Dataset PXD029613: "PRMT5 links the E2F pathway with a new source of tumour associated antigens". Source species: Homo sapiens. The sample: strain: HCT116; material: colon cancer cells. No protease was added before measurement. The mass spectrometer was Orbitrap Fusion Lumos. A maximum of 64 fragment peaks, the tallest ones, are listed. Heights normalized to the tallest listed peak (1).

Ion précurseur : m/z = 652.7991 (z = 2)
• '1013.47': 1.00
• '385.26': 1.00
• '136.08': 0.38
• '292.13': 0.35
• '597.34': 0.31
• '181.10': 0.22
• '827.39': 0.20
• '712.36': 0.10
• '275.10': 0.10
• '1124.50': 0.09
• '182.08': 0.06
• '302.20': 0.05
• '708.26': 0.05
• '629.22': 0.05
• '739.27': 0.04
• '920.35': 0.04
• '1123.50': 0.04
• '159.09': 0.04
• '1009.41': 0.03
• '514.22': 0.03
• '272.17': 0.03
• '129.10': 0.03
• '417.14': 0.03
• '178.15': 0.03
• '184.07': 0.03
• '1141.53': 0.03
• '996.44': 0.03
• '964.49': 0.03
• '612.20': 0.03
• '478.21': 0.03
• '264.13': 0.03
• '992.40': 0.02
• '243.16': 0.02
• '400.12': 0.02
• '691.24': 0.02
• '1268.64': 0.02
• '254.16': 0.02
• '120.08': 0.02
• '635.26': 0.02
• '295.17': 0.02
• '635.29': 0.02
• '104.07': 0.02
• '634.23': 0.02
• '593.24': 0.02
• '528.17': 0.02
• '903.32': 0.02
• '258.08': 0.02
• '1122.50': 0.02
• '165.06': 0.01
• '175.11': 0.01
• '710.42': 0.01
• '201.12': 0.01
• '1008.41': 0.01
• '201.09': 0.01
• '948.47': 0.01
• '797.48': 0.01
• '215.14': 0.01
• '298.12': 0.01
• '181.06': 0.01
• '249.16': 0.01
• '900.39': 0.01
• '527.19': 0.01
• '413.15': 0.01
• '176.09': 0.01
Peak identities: y(3) +PRL = 385.26; y(5) +PD = 597.34; y(6) +D = 712.36; y(7) +D = 827.39; y(8) +W = 1013.47; y(9) +Q = 1141.53; b(2) +YQ = 292.13; b(3) +W = 478.21; b(4) +D = 593.24; b(5) +D = 708.26; b(7) +PD = 920.35; y(8)-NH3 = 996.44; y(9)-NH3 = 1124.50; b(2)-NH3 = 275.10; b(5)-NH3 = 691.24; b(7)-NH3 = 903.32; a(2) = 264.13; int. PR = 254.16; int. WDD = 417.14; imm(Y) = 136.08; imm(W) = 159.09
Best match: YQWDDPDPRL [99%]
Molecular formula: C59H81N15O19
Explained intensity: 77%
Bonds covered: 6 of 9
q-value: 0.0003
From protein: Fatty acid synthase (FASN, P49327)
Location: 959-968
Taxon: Homo sapiens
Order not fixed by the main ion series: P6-D7, P8-L10